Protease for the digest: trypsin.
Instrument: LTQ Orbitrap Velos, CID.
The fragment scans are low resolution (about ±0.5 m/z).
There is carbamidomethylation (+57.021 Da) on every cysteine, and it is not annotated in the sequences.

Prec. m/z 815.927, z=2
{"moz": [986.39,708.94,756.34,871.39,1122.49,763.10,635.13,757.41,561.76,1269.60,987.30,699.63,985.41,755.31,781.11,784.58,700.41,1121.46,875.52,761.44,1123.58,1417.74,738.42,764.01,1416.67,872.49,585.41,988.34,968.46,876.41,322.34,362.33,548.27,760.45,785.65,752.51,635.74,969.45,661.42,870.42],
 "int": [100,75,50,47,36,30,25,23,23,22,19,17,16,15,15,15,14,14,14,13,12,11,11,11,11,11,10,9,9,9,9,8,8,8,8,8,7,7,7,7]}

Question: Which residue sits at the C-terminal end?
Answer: Arginine, R.

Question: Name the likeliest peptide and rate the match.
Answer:
* TIFFK(+8)DDGNYK(+8)TR(+10): 0.99

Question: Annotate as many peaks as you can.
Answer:
| m/z | ion |
|---|---|
| 585.41 | y4 |
| 756.34 | y6 |
| 871.39 | y7 |
| 986.39 | y8 |
| 1122.49 | y9 |
| 561.76 | y9++ |
| 1269.60 | y10 |
| 635.74 | y10++ |
| 1416.67 | y11 |
| 708.94 | y11++ |
| 362.33 | b3 |
| 760.45 | b6 |
| 875.52 | b7 |
| 738.42 | y6-H2O |
| 968.46 | y8-H2O |
| 757.41 | y6 13C |
| 872.49 | y7 13C |
| 876.41 | b7 13C |
| 987.30 | y8 13C |
| 1123.58 | y9 13C |
| 1417.74 | y11 13C |